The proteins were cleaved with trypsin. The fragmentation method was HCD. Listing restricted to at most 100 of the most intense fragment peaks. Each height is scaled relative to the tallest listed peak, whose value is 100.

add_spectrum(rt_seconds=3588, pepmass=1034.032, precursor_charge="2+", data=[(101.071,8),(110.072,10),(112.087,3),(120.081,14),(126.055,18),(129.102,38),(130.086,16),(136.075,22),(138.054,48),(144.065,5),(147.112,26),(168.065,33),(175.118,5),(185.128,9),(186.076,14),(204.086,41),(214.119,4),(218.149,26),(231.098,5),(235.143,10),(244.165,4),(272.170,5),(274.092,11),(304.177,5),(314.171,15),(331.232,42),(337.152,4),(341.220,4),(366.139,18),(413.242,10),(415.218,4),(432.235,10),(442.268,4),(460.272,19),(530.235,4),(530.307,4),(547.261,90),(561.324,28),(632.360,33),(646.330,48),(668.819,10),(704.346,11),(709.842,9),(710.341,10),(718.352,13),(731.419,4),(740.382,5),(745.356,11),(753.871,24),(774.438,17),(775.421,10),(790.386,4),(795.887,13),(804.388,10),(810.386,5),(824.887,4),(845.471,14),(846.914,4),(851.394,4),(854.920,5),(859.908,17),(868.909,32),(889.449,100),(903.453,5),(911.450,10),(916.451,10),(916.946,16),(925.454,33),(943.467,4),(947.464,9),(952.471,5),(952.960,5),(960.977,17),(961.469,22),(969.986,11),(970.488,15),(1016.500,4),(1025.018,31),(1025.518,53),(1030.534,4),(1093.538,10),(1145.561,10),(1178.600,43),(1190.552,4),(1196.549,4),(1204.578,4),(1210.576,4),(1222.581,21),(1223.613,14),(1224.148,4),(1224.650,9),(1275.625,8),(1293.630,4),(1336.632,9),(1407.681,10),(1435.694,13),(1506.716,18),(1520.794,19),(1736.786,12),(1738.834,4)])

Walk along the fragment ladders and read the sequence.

In neutral form, the 2+ precursor at m/z 1034.032 has a mass of 2066.049 Da.

Stepping through the y ions from the C-terminus, beginning from water plus a proton (19.018):
y1 147.112: +128.094 = K
y2 218.149: +71.037 = A
y3 331.232: +113.083 = L/I
y4 460.272: +129.040 = E
y5 561.324: +101.052 = T
y6 632.360: +71.036 = A
y7 731.419: +99.059 = V
y8 845.471: +114.052 = N
y 1178.600: +333.129 = a gap that fits F + W, or M(+15.99) + W (order open)
y 1293.630: +115.030 = D
y 1520.794: +227.164 = a gap that fits K + V (order open)
MH+ minus the last y ion: 546.26 = an unassigned stretch

Stepping through the b ions from the N-terminus, beginning from a proton (1.007):
b2 304.177: +303.170 = a gap that fits F + R (order open)
b3 432.235: +128.058 = Q
b4 547.261: +115.026 = D
b5 646.330: +99.069 = V
b7 889.449: +243.119 = a gap that fits D + K, or G + W, or R + S (order open)
b9 1093.538: +204.089 = a gap that fits F + G (order open)
b10 1222.581: +129.043 = E
b11 1336.632: +114.051 = N
b12 1435.694: +99.062 = V
b13 1506.716: +71.022 = A

Given the precursor mass, the b ion at 646.330 and the y ion at 1293.630 break bonds that are 128.10 apart: K

Combined: <303.170>QDVKD<204.089>ENVATELAK. These steps give only the mass of each gap. I and L are not distinguished.

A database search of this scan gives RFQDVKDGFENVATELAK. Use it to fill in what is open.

RF weighs 303.170, for the gap of 303.170.
GF weighs 204.090, for the gap of 204.089.
Whole peptide: calculated 2066.043 Da, measured 2066.049.

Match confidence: 99%
Peak assignments:
ion	m/z
b7	889.45
b4	547.26
p-NH3++	1025.52
b5	646.33
y11	1178.60
y3	331.23
y1-H2O	129.10
b16++	925.45
y6	632.36
b15++	868.91
p-H2O++	1025.02
y5	561.32
y2	218.15
y1	147.11
b13++	753.87
b10	1222.58
y14	1520.79
y4	460.27
b13	1506.72
b15-H2O++	859.91
b17++	960.98
b16-NH3++	916.95
y1-NH3	130.09
int. ELA	314.17
F immonium	120.08
y8	845.47
b12	1435.69
b12++	718.35
b14-NH3++	795.89
b13-NH3++	745.36
b14++	804.39
b9	1093.54
b3	432.24
b16-H2O++	916.45
b11++	668.82
b12-NH3++ isotope	710.34
b11	1336.63
y17-NH3++	947.46
int. LA	185.13
b12-NH3++	709.84
y12-H2O	1275.63
Q immonium	101.07
int. TE	231.10
b17-NH3++	952.47
b2	304.18
y12	1293.63
b4-NH3	530.24
y4-H2O	442.27
b10-H2O	1204.58
int. NV	214.12
y7	731.42
int. ATEL	415.22
R-NH3 immonium	112.09